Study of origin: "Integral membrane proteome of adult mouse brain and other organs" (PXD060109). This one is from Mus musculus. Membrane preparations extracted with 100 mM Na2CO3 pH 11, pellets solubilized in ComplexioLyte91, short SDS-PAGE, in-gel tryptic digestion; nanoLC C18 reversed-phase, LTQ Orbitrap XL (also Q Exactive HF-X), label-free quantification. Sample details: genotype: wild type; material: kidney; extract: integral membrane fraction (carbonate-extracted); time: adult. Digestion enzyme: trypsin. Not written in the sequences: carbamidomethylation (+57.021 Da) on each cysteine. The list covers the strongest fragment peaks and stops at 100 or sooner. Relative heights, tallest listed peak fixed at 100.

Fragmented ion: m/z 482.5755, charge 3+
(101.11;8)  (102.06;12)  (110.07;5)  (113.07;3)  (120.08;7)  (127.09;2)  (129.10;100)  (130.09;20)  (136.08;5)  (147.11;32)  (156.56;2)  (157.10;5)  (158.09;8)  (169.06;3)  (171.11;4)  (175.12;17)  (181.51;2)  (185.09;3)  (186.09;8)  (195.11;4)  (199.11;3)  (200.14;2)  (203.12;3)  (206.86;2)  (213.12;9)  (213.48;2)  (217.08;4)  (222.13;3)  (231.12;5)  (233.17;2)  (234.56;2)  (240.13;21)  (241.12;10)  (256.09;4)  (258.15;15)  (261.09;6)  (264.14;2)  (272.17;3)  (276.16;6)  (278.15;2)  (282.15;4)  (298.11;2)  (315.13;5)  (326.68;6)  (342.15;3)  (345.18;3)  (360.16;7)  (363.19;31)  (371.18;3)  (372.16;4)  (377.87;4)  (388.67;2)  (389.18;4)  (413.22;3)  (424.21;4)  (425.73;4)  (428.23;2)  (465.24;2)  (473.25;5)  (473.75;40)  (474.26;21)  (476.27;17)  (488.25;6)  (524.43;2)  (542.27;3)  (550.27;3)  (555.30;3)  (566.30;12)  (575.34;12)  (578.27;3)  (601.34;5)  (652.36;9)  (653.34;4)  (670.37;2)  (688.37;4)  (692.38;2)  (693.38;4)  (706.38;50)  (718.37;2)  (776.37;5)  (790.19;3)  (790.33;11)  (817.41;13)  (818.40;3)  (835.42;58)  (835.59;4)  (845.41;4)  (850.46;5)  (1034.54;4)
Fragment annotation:
y1+	175.12
y3+	413.22
y5+	555.30
y5++	278.15
y6+	652.36
y6++	326.68
y8+	850.46
y8++	425.73
y10+	1034.54
y11++	566.30
y11+++	377.87
b2+	186.09
b3+	315.13
b2-NH3+	169.06
b3-NH3+	298.11
b8-H2O+	776.37
a2+	158.09
E immonium	102.06
H immonium	110.07
ID: NAEPPSPTPAAHTR [0.90]
Mods: none | Formula: C61H96N20O21 | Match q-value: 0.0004 | Protein: Adenylate cyclase type 6 (Adcy6, Q01341) | Protein positions: 48-61 | Organism: Mus musculus